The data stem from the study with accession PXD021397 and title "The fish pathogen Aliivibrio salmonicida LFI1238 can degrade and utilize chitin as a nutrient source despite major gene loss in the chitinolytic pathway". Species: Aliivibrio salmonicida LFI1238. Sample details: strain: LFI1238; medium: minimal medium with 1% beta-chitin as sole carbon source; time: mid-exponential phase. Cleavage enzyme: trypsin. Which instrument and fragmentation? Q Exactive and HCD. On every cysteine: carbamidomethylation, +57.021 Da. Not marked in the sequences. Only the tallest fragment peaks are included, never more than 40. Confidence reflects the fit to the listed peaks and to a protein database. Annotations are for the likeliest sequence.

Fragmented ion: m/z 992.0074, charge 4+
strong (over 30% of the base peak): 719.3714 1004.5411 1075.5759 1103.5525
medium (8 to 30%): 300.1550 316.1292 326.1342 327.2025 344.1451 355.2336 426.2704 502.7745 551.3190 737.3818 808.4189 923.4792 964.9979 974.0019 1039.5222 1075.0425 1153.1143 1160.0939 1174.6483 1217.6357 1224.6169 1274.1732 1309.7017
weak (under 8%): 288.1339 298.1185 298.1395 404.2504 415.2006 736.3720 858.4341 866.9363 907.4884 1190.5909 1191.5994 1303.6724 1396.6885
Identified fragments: 1004.5411 (y10), 1075.5759 (y11), 719.3714 (y7-H2O), 1103.5525 (b20²⁺), 808.4189 (y8), 737.3818 (y7), 344.1451 (internal-EVD), 316.1292 (b2), 964.9979 (b17-H2O²⁺), 1075.0425 (b19²⁺), 974.0019 (b17²⁺), 923.4792 (b16²⁺), 502.7745 (y10²⁺), 1224.6169 (b22²⁺), 326.1342 (internal-EVD-H2O), 551.3190 (y5), 1039.5222 (b18²⁺), 1160.0939 (b21²⁺), 1174.6483 (y12), 300.1550 (internal-GLE), 404.2504 (y4), 866.9363 (b15²⁺), 298.1185 (b2-H2O), 907.4884 (y9), 288.1339 (a2), 415.2006 (b3)
Best hit: EWVKPAINSEELAHQITMAGLEVDEVAPVAGEFTGVK
Posterior probability: 99%
Chemical formula: C177H278N44O57S
Precursor mass error: +1.9 ppm
Share of listed intensity explained: 79%
Backbone bonds with an ion: 18 of 36
Protein: Phenylalanine--tRNA ligase beta subunit (pheT, B6EN07)
Protein's organism: Aliivibrio salmonicida
Neutral mass: 3964.000 Da
Stretches of unproven order: E1-W2, K4-Q15, V23-E25, G31-E32, T34-K37